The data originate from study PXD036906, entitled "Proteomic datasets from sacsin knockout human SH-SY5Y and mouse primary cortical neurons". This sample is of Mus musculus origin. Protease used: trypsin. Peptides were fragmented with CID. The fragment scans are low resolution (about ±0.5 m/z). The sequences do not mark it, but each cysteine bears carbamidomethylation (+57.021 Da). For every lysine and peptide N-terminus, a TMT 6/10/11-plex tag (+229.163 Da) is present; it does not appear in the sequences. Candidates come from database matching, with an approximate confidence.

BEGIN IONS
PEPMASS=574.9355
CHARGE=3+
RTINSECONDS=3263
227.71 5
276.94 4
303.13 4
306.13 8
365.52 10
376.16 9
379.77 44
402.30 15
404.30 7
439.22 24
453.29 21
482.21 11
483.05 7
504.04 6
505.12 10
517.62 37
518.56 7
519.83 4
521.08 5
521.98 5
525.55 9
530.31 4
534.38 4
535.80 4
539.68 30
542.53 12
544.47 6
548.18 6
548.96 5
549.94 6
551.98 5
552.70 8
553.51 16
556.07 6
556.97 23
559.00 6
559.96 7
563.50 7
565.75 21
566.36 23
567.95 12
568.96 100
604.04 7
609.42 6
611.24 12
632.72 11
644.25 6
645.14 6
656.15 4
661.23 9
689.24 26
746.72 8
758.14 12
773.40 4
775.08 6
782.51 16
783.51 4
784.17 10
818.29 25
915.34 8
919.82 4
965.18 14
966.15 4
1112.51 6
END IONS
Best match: DHEFFEDGDVQR [almost certain, 99%]
Modified residues: only the fixed ones; Precursor error: -0.1 ppm; Share of listed intensity explained: 52%; Bond coverage: 8 of 11; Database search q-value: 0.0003; Neutral mass: 1721.785 Da; Order not shown by the fragments: D1-H2, D7-D9
Matched peaks: y2 at 303.13, y3 at 402.30, y6 at 689.24, y7 at 818.29, y8 at 965.18, y9 at 1112.51, y9 2+ at 556.97, b2 at 482.21, b3 at 611.24, b3 2+ at 306.13, b4 at 758.14, b4 2+ at 379.77, b5 2+ at 453.29, b6 2+ at 517.62, b9 2+ at 661.23, b11 2+ at 775.08, b7-H2O 2+ at 566.36, precursor-H2O 3+ at 568.96, y8 isotope at 966.15